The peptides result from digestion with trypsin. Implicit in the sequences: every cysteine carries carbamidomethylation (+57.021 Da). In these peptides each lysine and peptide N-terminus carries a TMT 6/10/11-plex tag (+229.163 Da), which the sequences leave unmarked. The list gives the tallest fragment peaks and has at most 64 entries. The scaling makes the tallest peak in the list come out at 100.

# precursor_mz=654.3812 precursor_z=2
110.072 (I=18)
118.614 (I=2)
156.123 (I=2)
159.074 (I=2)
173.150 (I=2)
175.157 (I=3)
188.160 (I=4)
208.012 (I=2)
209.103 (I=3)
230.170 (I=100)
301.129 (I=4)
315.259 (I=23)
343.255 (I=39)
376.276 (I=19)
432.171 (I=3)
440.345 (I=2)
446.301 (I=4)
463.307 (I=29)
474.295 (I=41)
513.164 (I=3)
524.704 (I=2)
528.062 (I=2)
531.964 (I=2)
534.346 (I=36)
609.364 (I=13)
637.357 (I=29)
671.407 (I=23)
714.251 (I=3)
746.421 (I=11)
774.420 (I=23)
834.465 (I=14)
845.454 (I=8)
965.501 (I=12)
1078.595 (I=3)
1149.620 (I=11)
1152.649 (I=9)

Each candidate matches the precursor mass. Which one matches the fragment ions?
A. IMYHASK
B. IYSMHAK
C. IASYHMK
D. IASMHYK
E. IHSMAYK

A, peptide IMYHASK.

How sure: very strong
Marked peaks: {"y1": 376.276, "y2": 463.307, "y3": 534.346, "y4": 671.407, "y5": 834.465, "y6": 965.501, "b1": 343.255, "b2": 474.295, "b3": 637.357, "b4": 774.420, "b5": 845.454, "a1": 315.259, "a2": 446.301, "a3": 609.364, "a4": 746.421, "int HA": 209.103, "int YH": 301.129, "int MYH": 432.171, "imm. H": 110.072, "cleaved tag": 230.170}